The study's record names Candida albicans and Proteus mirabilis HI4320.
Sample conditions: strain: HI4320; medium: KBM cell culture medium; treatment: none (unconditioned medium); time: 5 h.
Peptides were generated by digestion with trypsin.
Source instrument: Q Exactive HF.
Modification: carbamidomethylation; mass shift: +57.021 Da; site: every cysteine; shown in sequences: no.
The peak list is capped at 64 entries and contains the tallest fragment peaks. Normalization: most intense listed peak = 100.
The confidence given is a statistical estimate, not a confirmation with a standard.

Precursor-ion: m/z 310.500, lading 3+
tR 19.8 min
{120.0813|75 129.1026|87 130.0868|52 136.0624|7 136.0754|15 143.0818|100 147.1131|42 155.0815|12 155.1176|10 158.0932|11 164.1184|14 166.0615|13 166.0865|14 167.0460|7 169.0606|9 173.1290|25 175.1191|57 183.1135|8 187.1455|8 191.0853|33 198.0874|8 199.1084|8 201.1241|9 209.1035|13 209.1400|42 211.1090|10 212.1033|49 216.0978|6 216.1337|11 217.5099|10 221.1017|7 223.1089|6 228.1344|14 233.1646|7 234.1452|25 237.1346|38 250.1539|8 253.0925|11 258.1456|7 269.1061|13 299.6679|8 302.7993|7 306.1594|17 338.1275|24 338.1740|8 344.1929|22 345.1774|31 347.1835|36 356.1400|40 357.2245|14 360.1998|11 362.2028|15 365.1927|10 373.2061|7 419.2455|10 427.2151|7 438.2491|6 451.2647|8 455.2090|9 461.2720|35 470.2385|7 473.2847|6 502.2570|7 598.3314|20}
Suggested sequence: LSMHVQSK
Probability correct: 0.99
Other candidates: none close
Modifications: none
Share of listed intensity explained: 37%
Bond coverage: 6 of 7
Measured neutral mass: 928.478 Da
Stretches of unproven order: L1-S2
Marked peaks:
{120.0813|75 [n/a] 129.1026|87 [y1-H2O] 130.0868|52 [y1-NH3] 136.0624|7 [n/a] 136.0754|15 [n/a] 143.0818|100 [n/a] 147.1131|42 [y1] 155.0815|12 [n/a] 155.1176|10 [n/a] 158.0932|11 [n/a] 164.1184|14 [n/a] 166.0615|13 [n/a] 166.0865|14 [n/a] 167.0460|7 [n/a] 169.0606|9 [n/a] 173.1290|25 [a2] 175.1191|57 [n/a] 183.1135|8 [b2-H2O] 187.1455|8 [n/a] 191.0853|33 [n/a] 198.0874|8 [n/a] 199.1084|8 [n/a] 201.1241|9 [b2] 209.1035|13 [n/a] 209.1400|42 [n/a] 211.1090|10 [n/a] 212.1033|49 [n/a] 216.0978|6 [n/a] 216.1337|11 [y2-H2O] 217.5099|10 [n/a] 221.1017|7 [n/a] 223.1089|6 [n/a] 228.1344|14 [n/a] 233.1646|7 [n/a] 234.1452|25 [y2] 237.1346|38 [n/a] 250.1539|8 [n/a] 253.0925|11 [n/a] 258.1456|7 [n/a] 269.1061|13 [n/a] 299.6679|8 [y5²⁺] 302.7993|7 [n/a] 306.1594|17 [n/a] 338.1275|24 [internal SMH-H2O] 338.1740|8 [n/a] 344.1929|22 [y3-H2O] 345.1774|31 [y3-NH3] 347.1835|36 [n/a] 356.1400|40 [internal SMH] 357.2245|14 [n/a] 360.1998|11 [n/a] 362.2028|15 [y3] 365.1927|10 [y6²⁺] 373.2061|7 [n/a] 419.2455|10 [n/a] 427.2151|7 [n/a] 438.2491|6 [n/a] 451.2647|8 [n/a] 455.2090|9 [internal SMHV] 461.2720|35 [y4] 470.2385|7 [n/a] 473.2847|6 [n/a] 502.2570|7 [n/a] 598.3314|20 [y5]}